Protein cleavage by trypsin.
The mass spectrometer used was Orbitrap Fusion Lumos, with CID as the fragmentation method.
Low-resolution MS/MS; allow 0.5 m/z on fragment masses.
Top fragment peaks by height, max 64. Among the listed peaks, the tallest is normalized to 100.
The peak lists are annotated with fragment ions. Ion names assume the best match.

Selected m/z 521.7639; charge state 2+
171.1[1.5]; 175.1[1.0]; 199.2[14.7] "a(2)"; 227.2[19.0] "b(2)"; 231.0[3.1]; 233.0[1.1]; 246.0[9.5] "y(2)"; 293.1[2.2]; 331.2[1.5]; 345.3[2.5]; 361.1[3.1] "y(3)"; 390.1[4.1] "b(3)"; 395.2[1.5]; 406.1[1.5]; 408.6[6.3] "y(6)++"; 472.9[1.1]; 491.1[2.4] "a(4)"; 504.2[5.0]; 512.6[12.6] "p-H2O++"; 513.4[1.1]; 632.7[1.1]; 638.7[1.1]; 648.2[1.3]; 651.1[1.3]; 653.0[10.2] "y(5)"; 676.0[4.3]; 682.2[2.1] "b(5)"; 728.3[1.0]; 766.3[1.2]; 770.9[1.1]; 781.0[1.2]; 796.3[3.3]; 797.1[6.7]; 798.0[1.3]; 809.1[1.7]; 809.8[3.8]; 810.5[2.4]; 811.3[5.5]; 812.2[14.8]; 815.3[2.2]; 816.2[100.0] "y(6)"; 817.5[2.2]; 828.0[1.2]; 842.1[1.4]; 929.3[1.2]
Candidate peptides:
1. LIYEYDAR	99%
Modifications: none
Chemical formula: C48H71N11O15
Calculated mass: 1041.5131 Da
Mass error: +0.1 ppm
Matched intensity: 69%
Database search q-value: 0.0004